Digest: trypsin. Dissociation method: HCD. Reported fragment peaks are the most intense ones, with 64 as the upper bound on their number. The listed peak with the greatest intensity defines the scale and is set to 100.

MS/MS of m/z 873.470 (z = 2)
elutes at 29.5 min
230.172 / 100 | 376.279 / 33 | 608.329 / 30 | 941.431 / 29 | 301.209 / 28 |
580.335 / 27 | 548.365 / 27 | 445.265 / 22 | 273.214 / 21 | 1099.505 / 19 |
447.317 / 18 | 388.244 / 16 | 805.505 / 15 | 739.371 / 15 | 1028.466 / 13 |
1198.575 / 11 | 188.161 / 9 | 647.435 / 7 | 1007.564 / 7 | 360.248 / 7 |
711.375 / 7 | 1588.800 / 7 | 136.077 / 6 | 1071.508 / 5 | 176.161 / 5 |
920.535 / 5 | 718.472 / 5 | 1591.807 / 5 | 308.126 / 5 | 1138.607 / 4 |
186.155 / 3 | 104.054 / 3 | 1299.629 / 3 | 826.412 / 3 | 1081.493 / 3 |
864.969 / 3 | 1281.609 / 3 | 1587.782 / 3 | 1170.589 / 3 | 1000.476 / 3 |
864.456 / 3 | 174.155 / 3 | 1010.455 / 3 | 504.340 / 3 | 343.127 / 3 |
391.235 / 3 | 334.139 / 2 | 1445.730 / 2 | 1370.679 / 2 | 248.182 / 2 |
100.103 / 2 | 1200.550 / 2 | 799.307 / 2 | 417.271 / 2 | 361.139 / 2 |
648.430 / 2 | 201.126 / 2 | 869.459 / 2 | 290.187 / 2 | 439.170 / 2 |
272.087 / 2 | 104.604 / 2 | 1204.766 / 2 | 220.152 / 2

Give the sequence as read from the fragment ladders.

A precursor at m/z 873.470 with charge 2+ means a neutral mass of 1744.925 Da.

y series, read from the C-terminus, starting from water plus a proton (19.018):
y1 376.279: +357.261 = K(+229.16)
y2 447.317: +71.038 = A
y3 548.365: +101.048 = T
y4 647.435: +99.070 = V
y5 718.472: +71.037 = A
y6 805.505: +87.033 = S
y7 920.535: +115.030 = D
y8 1007.564: +87.029 = S
y9 1138.607: +131.043 = M
y ion 1445.730: +307.123 = a stretch of undetermined residues
Delta (MH+ - last y): 300.20 = A with the terminal +229.16

Start at 1.007 (a proton) and follow the b series from the N-terminus:
b1 301.209: +300.202 = A with the terminal +229.16
b2 388.244: +87.035 = S
b3 445.265: +57.021 = G
b4 608.329: +163.064 = Y
b5 739.371: +131.042 = M
b6 826.412: +87.041 = S
b7 941.431: +115.019 = D
b8 1028.466: +87.035 = S
b9 1099.505: +71.039 = A
b10 1198.575: +99.070 = V
b11 1299.629: +101.054 = T
Whole peptide (MH+, less water) minus the last b ion: 428.29 = a gap, perhaps A + K(+229.16)

The peptide in the match is (+229.16)-ASGYMSDSAVTAK(+229.16), at 1744.907 Da by calculation.

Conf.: almost certain
Matched peaks:
104.054: imm M
136.077: imm Y
201.126: VT internal
230.172: cleaved tag
273.214: a1
301.209: b1
308.126: SGY internal
360.248: a2
361.139: SDSA internal
376.279: y1
388.244: b2
417.271: a3
439.170: SGYM internal
445.265: b3
447.317: y2
548.365: y3
580.335: a4
608.329: b4
647.435: y4
711.375: a5
718.472: y5
739.371: b5
805.505: y6
826.412: b6
864.456: precursor-H2O²⁺
920.535: y7
941.431: b7
1000.476: a8
1007.564: y8
1010.455: b8-H2O
1028.466: b8
1071.508: a9
1081.493: b9-H2O
1099.505: b9
1138.607: y9
1198.575: b10
1281.609: b11-H2O
1299.629: b11
1445.730: y12